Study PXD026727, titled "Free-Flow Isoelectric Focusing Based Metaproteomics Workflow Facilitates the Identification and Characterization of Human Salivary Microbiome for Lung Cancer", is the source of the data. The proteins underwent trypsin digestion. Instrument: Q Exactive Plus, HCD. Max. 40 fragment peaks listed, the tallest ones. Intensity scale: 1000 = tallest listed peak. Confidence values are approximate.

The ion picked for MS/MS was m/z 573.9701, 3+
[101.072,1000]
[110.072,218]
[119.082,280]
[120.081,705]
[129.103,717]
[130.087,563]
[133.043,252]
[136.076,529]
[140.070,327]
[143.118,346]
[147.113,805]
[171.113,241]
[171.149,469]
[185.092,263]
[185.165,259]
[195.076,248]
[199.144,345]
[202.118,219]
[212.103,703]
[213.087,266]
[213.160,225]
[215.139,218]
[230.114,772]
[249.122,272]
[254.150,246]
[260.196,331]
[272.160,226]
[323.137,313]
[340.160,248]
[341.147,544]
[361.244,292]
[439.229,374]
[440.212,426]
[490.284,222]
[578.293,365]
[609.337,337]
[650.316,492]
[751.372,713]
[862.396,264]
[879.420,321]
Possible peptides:
1. QTQVLGLTQTC[Carbamidomethyl]ETLK (99%)
Modifications: carbamidomethylation on C11
Calculated mass: 1718.8873 Da
Precursor mass error: +0.7 ppm
Share of listed intensity explained: 73%
Cleavages seen: 8 of 14
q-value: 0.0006
Measured neutral mass: 1718.888 Da
Residues the ladder does not order: Q1-T2, Q3-T8
Peak assignments:
| m/z | ion |
|---|---|
| 101.07 | a1 |
| 147.11 | y1 |
| 230.11 | b2 |
| 129.10 | y1-H2O |
| 751.37 | y6 |
| 212.10 | b2-H2O |
| 130.09 | y1-NH3 |
| 341.15 | b3-NH3 |
| 650.32 | y5 |
| 440.21 | y7++ |
| 439.23 | b4-H2O |
| 143.12 | int LG-CO |
| 609.34 | b6-H2O |
| 260.20 | y2 |
| 879.42 | y7 |
| 361.24 | y3 |
| 213.09 | b2-NH3 |
| 862.40 | y7-NH3 |
| 185.17 | int VL-CO |
| 133.04 | imm(C(cam)) |
| 340.16 | b3-H2O |
| 254.15 | int GLT-H2O |
| 171.11 | int LG |
| 272.16 | int GLT |
| 213.16 | int VL |
| 490.28 | y4 |
| 202.12 | a2 |
| 215.14 | int LT |